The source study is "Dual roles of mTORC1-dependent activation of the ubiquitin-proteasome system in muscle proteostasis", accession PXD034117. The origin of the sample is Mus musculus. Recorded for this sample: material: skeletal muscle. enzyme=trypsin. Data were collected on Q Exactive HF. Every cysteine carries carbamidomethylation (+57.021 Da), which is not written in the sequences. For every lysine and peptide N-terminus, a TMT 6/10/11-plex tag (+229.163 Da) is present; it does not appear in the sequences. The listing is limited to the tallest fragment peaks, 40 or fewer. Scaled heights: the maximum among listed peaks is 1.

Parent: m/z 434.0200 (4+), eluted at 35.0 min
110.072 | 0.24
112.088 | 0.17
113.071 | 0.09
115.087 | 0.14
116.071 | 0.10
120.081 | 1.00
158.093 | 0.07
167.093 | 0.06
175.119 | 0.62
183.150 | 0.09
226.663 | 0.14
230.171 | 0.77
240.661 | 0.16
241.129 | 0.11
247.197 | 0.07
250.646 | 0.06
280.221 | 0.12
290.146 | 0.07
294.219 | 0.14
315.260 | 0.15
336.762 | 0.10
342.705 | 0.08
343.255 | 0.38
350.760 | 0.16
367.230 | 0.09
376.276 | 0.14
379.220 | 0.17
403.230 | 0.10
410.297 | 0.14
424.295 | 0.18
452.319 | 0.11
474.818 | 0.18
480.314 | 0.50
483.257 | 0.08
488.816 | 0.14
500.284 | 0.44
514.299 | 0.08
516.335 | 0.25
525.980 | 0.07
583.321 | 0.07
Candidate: KLFETRPLDR
Posterior probability: 99%
Error: +6.2 ppm | Explained intensity: 53% | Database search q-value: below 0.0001 | Source protein: Xin actin-binding repeat-containing protein 1 (Xirp1, O70373) | Position in protein: 193-202 | Species: Mus musculus
Peak identities: y1+ 175.119; y2+ 290.146; y3+ 403.230; y4+ 500.284; y4++ 250.646; y6++ 379.220; b1++ 294.219; b2++ 350.760; b3++ 424.295; b4++ 488.816; y1-NH3+ 158.093; y4-NH3+ 483.257; imm. R-NH3 112.088; imm. F 120.081; whole tag 230.171